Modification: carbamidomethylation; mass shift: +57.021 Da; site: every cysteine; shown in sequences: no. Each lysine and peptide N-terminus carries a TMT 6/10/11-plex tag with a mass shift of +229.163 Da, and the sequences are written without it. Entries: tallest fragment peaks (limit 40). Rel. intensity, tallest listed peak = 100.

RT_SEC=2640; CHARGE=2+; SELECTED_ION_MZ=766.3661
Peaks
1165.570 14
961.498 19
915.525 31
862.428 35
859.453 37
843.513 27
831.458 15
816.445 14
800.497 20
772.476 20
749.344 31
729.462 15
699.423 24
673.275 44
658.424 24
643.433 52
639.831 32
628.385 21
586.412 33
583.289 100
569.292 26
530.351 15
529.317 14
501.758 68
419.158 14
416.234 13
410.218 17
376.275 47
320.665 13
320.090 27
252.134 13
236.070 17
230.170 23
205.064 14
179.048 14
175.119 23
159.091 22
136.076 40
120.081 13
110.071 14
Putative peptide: ADLVACPPGWGC
Assignment confidence: 99%
PTMs: only the fixed ones
Chemical formula: C64[13C]4H103N16[15N]O19S2
Intensity explained: 23%
Residues whose order the peaks leave open: A1-D2, P7-W10
Marked peaks: 179.048 = y1, 236.070 = y2, 673.275 = y6, 416.234 = b2, 529.317 = b3, 628.385 = b4, 699.423 = b5, 859.453 = b6, 831.458 = a6, 159.091 = imm. W, 230.170 = intact tag

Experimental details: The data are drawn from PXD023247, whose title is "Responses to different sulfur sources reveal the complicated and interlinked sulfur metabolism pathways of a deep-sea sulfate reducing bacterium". The sample was obtained from Oceanidesulfovibrio marinus. Sample details: run type: fraction series; strain: CS1; material: cells. The sample was digested using trypsin. Data were collected with HCD fragmentation on Q Exactive Plus.